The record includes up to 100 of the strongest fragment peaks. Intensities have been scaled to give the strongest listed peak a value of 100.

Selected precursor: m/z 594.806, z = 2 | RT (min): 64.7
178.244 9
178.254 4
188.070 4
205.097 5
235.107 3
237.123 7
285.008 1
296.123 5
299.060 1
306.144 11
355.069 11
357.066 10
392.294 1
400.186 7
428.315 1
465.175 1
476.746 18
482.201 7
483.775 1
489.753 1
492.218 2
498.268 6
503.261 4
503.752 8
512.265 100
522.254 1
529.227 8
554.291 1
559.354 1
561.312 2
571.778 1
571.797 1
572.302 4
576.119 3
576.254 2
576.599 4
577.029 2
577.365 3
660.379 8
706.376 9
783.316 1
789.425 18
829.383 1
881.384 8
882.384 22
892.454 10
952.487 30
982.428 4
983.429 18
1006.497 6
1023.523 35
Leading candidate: RLYQVEYAF
Assignment confidence: very strong, 99%
PTMs: none; Elemental formula: C57H81N13O15; Cleavages seen: 5 of 8; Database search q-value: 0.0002; Species: Homo sapiens; Order not fixed by the main ion series: R1-Q4
Marked peaks:
mz,ion
235.107,internal YA
237.123,y2+
400.186,y3+
476.746,b7++
503.261,b8-H2O++
503.752,b8-NH3++
512.265,b8++
529.227,y4+
561.312,b4+
660.379,b5+
789.425,b6+
952.487,b7+
1006.497,b8-NH3+
1023.523,b8+

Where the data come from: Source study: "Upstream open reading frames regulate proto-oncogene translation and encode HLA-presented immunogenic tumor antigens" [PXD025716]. The sample was obtained from Homo sapiens. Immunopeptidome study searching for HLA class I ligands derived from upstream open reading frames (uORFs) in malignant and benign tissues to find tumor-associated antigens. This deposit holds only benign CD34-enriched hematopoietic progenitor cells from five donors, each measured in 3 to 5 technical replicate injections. Recorded for this sample: material: CD34-enriched hematopoietic progenitor cells from mobilized blood; clinical group: benign (no hematological malignancy); extract: HLA class I peptides (W6/32 immunoaffinity); method: nano-LC-MS/MS, Orbitrap Fusion Lumos, CID, positive. Undigested sample; no protease applied. Which fragmentation method? CID.